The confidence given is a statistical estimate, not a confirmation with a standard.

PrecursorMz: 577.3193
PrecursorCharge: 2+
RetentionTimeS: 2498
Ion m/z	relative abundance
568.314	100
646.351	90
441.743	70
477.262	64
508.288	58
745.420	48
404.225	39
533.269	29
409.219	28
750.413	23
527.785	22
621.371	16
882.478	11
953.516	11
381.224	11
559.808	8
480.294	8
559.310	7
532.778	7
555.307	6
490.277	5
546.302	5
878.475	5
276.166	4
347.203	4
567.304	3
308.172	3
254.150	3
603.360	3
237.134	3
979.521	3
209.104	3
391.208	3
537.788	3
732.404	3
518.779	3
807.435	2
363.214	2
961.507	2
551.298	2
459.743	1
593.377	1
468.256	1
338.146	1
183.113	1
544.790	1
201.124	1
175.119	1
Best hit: VTAHVLEGATR (confidence 0.99)
Mods: none
Elemental formula: C49H84N16O16
Theoretical neutral mass: 1152.6251 Da
Explained intensity: 94%
Bonds covered: 10 of 10
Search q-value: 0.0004
Fragment annotation:
- 568.314: prec-H2O^2
- 646.351: y6
- 441.743: y8^2
- 477.262: y9^2
- 508.288: b5
- 745.420: y7
- 404.225: y4
- 533.269: y5
- 409.219: b4
- 750.413: b7
- 527.785: y10^2
- 621.371: b6
- 882.478: y8
- 953.516: y9
- 381.224: a4
- 480.294: a5
- 490.277: b5-H2O
- 878.475: b9
- 276.166: y2
- 347.203: y3
- 308.172: int AHV
- 254.150: b3-H2O
- 603.360: b6-H2O
- 237.134: int HV
- 979.521: b10
- 209.104: int AH
- 391.208: b4-H2O
- 732.404: b7-H2O
- 518.779: y10-H2O^2
- 807.435: b8
- 961.507: b10-H2O
- 593.377: a6
- 468.256: y9-H2O^2
- 183.113: b2-H2O
- 201.124: b2
- 175.119: y1

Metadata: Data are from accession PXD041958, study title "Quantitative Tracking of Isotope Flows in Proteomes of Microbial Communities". Sample conditions: organism: acid mine drainage microbial community; material: biofilm; time: time point 0; setting: laboratory bioreactor, 40 °C, aerobic. The protease used was trypsin. Tandem mass spectra were obtained on LTQ Orbitrap Velos by means of CID fragmentation.